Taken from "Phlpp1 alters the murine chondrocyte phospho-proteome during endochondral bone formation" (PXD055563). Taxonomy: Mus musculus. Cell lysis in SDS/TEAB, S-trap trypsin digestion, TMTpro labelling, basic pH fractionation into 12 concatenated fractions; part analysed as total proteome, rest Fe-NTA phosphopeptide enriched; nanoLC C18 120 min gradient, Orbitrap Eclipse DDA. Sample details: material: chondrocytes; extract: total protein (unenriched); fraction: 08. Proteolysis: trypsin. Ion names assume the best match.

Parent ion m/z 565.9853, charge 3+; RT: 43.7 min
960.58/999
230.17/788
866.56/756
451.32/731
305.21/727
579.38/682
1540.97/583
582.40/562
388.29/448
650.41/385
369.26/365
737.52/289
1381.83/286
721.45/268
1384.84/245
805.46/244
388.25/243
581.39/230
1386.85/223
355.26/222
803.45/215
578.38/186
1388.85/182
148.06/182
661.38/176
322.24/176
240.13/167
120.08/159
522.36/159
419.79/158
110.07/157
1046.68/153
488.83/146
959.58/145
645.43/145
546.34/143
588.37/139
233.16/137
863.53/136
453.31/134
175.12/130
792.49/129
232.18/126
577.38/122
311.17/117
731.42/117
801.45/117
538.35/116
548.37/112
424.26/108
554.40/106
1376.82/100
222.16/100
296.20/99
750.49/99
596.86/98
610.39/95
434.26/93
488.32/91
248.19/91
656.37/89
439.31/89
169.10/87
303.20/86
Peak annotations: 148.06 (y1 +E), 434.26 (b1 +[TMTpro]-E), 866.56 (b2 +K[TMTpro]), 546.34 (b4(2+) +PQ), 596.86 (b5(2+) +T), 661.38 (b6(2+) +E), 305.21 (whole tag)
Suggested sequence: [TMTpro]-EK[TMTpro]PQTEQVE
Reliability: probable, 90%
Matched intensity: 15% | Cleavages seen: 6 of 8 | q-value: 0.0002 | Protein's organism: Mus musculus | Measured neutral mass: 1694.934 Da | Order not fixed by the main ion series: P3-Q4, Q7-V8